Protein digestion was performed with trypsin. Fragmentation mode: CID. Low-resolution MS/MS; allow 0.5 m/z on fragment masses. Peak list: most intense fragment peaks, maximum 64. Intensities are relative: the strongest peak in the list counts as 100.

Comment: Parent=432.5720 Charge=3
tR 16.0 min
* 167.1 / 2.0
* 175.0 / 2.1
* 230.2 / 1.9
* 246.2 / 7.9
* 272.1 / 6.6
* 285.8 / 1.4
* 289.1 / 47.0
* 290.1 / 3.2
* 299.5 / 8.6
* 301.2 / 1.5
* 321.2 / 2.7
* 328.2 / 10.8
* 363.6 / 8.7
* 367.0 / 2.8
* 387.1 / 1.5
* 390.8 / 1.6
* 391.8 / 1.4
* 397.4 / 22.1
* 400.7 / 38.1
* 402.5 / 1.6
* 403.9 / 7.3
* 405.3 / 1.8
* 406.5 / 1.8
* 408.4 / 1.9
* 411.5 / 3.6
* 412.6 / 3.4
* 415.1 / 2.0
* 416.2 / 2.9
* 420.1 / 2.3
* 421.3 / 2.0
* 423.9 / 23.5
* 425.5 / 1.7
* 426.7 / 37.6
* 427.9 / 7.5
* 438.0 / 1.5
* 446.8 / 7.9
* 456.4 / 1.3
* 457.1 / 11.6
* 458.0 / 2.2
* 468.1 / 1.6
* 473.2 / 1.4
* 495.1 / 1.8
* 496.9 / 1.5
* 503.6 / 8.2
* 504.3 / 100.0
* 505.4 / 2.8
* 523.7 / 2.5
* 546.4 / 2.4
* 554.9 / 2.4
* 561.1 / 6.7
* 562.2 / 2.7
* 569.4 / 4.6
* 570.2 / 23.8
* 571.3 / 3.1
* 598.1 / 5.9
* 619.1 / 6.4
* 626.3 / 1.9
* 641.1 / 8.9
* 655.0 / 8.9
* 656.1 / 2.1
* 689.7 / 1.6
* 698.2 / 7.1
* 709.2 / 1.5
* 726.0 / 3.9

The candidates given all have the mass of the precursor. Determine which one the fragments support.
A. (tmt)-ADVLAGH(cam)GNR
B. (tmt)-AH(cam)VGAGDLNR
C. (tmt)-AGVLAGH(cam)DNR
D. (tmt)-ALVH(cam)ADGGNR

It is C, (tmt)-AGVLAGH(cam)DNR. Tally of matched b and y ions: 8 for A, 7 for B, 18 for C and 7 for D.

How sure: 0.90
Assignments: 175.0 = y1, 289.1 = y2, 299.5 = y4(2+), 328.2 = y5(2+), 363.6 = y6(2+), 403.9 = y3, 420.1 = y7(2+), 426.7 = prec-H2O(3+), 457.1 = b3, 458.0 = b3 13C, 504.3 = b8(2+), 561.1 = b9(2+), 570.2 = b4, 571.3 = b4 13C, 598.1 = y4, 641.1 = b5, 655.0 = y5, 656.1 = y5 13C, 698.2 = b6, 726.0 = y6